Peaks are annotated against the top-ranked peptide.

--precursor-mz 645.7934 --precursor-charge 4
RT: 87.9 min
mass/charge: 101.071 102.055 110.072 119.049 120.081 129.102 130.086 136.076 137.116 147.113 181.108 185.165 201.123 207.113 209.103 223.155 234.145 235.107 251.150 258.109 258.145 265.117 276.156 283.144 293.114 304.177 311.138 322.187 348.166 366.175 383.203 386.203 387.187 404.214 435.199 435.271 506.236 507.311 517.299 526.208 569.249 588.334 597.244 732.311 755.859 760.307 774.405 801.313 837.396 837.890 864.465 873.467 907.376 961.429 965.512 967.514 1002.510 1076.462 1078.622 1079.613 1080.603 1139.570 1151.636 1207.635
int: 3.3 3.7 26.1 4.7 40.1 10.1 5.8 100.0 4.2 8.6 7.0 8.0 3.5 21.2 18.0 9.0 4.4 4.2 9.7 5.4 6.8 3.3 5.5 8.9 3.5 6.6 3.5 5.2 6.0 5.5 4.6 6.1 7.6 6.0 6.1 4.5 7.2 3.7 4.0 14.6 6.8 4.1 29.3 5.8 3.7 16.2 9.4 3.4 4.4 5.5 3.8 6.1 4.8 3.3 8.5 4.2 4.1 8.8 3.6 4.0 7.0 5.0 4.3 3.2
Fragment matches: 101.071 = Imm-Q, 102.055 = Imm-E, 110.072 = Imm-H, 120.081 = Imm-F, 129.102 = y1-H2O+, 130.086 = y1-NH3+, 136.076 = Imm-Y, 147.113 = y1+, 207.113 = int AY-CO, 223.155 = a2+, 235.107 = int AY, 251.150 = b2+, 258.109 = int QE, 258.145 = y2-H2O+, 265.117 = int YE-CO, 276.156 = y2+, 283.144 = int YF-CO, 293.114 = int YE, 311.138 = int YF, 348.166 = b3-H2O+, 366.175 = b3+, 386.203 = y3-H2O+, 387.187 = y3-NH3+, 404.214 = y3+, 517.299 = y4+, 526.208 = b4+, 569.249 = a5+, 588.334 = y5+, 597.244 = b5+, 732.311 = a6+, 755.859 = y13++, 760.307 = b6+, 774.405 = y7+, 837.396 = y14++, 837.890 = y14++ M+1, 873.467 = y8+, 907.376 = b7+, 1002.510 = y9+, 1139.570 = y10+
First choice: HIDC[Carbamidomethyl]AYFYENQHEVGEAIQEK [99%]
PTMs: carbamidomethylation on C4 | Precursor mass error: +2.2 ppm | Matched intensity: 75% | Bond coverage: 16 of 20 | Source protein: Aldo-keto reductase family 1 member B15 (AKR1B15, C9JRZ8) | Protein's organism: Homo sapiens | Measured neutral mass: 2579.144 Da

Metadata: The analysed material came from Homo sapiens. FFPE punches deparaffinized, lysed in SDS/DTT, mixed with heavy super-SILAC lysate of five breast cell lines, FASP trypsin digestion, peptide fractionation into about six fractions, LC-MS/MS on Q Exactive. Recorded for this sample: material: breast tumour tissue (FFPE) spiked with super-SILAC mix. Enzyme used for proteolysis: trypsin. Fragmented using HCD.